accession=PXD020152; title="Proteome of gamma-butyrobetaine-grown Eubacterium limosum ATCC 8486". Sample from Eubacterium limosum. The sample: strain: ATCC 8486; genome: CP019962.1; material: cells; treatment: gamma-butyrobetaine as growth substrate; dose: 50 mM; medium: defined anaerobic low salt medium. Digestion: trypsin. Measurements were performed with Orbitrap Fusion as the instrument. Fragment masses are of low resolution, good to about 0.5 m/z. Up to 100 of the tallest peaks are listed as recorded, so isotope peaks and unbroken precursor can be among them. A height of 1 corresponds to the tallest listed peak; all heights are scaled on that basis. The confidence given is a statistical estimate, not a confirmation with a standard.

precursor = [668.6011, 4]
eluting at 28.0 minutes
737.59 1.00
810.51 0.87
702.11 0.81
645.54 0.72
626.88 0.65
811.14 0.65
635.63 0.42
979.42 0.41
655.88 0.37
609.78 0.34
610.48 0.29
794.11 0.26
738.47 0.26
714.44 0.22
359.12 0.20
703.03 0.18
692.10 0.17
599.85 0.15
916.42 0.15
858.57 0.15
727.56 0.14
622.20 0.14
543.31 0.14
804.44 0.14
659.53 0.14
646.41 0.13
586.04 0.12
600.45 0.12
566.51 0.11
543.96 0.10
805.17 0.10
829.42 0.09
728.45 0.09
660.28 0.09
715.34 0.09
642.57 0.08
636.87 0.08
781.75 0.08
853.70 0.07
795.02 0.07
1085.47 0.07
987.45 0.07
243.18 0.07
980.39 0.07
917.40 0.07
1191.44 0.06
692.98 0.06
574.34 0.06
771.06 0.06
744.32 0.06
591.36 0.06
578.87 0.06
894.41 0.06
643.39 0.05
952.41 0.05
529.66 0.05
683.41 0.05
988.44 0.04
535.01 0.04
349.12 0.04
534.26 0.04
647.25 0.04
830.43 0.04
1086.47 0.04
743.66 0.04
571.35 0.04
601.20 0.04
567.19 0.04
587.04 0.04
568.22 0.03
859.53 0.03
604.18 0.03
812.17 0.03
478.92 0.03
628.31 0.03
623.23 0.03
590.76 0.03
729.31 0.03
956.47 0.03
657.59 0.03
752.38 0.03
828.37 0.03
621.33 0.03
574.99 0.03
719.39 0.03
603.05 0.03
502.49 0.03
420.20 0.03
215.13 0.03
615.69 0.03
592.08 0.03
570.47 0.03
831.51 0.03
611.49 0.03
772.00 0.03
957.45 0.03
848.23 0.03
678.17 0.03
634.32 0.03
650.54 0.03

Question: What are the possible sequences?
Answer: LESLKQEQEIALASQNDIKEQEK (confidence 99%)

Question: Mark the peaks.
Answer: a2 (215.13), b2 (243.18), b9++ or a5 (543.31), y9++ (566.51), b5 (571.35), b10++ (599.85), y10++ (609.78), b11++ (635.63), y11++ (645.54), b12++ (692.10), y12++ (702.11), b13++ (727.56), y13++ (737.59), y14++ (794.11), y21+++ or b7-H2O (810.51), b7 (828.37), y15++ (858.57), b8 (956.47), b9 (1085.47), b9 M+1 (1086.47)